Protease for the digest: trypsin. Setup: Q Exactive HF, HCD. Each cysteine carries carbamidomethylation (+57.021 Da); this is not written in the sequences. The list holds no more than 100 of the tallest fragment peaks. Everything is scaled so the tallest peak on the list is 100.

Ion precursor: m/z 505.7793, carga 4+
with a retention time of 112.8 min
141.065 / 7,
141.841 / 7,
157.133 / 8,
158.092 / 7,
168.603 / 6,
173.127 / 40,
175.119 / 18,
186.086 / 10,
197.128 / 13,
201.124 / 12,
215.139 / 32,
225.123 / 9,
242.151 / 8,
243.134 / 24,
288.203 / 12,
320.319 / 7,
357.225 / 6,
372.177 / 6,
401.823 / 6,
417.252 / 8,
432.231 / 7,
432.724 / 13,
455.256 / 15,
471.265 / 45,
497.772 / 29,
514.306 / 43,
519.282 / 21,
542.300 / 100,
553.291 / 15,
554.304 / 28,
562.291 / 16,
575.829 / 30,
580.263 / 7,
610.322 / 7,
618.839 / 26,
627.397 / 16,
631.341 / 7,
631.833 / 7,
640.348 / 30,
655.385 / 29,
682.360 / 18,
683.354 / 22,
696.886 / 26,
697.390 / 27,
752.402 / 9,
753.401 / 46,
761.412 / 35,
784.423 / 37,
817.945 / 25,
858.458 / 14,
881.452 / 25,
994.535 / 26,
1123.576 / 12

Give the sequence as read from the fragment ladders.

Precursor record: m/z 505.7793 | charge 4+ | neutral mass 2019.088 Da.

The y ladder begins at 19.018 (water plus a proton) and is read from the C-terminus:
y1 175.119: +156.101 = R
y2 288.203: +113.084 = L/I
y3 417.252: +129.049 = E
y4 554.304: +137.052 = H
y5 682.360: +128.056 = Q
y6 753.401: +71.041 = A
y7 881.452: +128.051 = Q
y8 994.535: +113.083 = L/I
y9 1123.576: +129.041 = E
Intact peptide (MH+) less the final y ion: 896.52 = residues not identified by this step

b ions: N-terminus first, starting mass one proton (1.007):
b 357.225: +356.218 = residues not identified by this step
b 471.265: +114.040 = N
b 542.300: +71.035 = A
b 655.385: +113.085 = L/I
b 784.423: +129.038 = E

b 784.423 plus y 1123.576 differs from the neutral mass plus two protons by 113.10 = L/I

These singly charged ions give only part of the sequence: [356.218]NALELELQAQHELR. Any L could be I.

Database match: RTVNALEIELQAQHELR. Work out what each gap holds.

RTV accounts for the 356.218 gap (calc. 356.217).
Whole peptide: calculated 2019.086 Da, measured 2019.088.

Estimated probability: 99%
What each peak is:
542.300,b(5)
753.401,y(6)
471.265,b(4)
514.306,a(5)
173.127,int. TV-CO
784.423,b(7)
215.139,int. LE-CO
497.772,y(8)^2+
655.385,b(6)
554.304,y(4)
618.839,y(10)^2+
994.535,y(8)
881.452,y(7)
243.134,int. LE
683.354,y(11)^2+
682.360,y(5)
175.119,y(1)
562.291,y(9)^2+
553.291,y(9)-H2O^2+
432.724,y(7)-NH3^2+
201.124,int. TV
1123.576,y(9)
288.203,y(2)
186.086,int. NA
225.123,int. LE-H2O
417.252,y(3)
242.151,int. LQ
610.322,y(10)-NH3^2+
158.092,y(1)-NH3
432.231,y(7)-H2O^2+
372.177,int. EIE
357.225,b(3)